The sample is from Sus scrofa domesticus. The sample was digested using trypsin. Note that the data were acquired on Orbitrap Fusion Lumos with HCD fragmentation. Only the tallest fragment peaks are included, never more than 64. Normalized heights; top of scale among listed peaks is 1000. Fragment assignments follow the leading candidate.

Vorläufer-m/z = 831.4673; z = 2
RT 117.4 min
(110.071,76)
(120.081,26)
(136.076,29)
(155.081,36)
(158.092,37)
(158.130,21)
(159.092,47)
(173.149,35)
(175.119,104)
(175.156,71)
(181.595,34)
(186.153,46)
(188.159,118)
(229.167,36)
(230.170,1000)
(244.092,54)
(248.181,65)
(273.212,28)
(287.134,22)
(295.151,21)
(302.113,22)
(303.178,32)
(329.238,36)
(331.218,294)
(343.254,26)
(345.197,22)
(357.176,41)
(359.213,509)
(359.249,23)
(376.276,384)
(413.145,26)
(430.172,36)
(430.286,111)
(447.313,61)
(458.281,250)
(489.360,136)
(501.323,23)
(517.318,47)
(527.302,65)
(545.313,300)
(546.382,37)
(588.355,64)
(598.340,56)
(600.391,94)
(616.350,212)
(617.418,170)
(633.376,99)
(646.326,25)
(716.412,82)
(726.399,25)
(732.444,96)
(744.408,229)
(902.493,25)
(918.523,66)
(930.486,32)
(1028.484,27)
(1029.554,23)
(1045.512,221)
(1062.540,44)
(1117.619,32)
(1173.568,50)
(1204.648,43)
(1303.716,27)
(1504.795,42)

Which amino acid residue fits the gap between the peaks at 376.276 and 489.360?
Taking the difference yields 113.084, in agreement with leucine or isoleucine (L/I), residue mass 113.084.

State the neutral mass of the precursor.
1660.920 Da. Working: subtract the proton mass 1.00728 from the m/z, then multiply by 2.

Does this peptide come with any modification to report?
Yes, record a TMT 6/10/11-plex tag on the N-terminus and a TMT 6/10/11-plex tag on K10.

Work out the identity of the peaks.
mz,ion
376.28,y1 +K[TMT6plex]
489.36,y2 +L
617.42,y3 +Q
732.44,y4 +D
918.52,y5 +W
1117.62,y7 +AQ
1204.65,y8 +S
1303.72,y9 +V
359.21,b1 +[TMT6plex]-E
458.28,b2 +V
545.31,b3 +S
616.35,b4 +A
744.41,b5 +Q
930.49,b6 +W
1045.51,b7 +D
1173.57,b8 +Q
359.25,y1-NH3
600.39,y3-NH3
1029.55,y6-NH3
527.30,b3-H2O
598.34,b4-H2O
726.40,b5-H2O
1028.48,b7-NH3
331.22,a1
430.29,a2
517.32,a3
588.36,a4
716.41,a5
902.49,a6
244.09,int(DQ)
287.13,int(SAQ)
302.11,int(WD)
357.18,int(DQL)
430.17,int(QWD)
159.09,imm(W)
230.17,intact tag

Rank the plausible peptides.
[TMT6plex]-EVSAQWDQLK[TMT6plex]
Match confidence: confident, 99%

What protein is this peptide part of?
Spectrin beta chain (SPTB, A0A4X1UEV8), residues 814 to 823 (not unique: other genes encoding it, 4).

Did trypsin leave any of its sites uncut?
None were missed.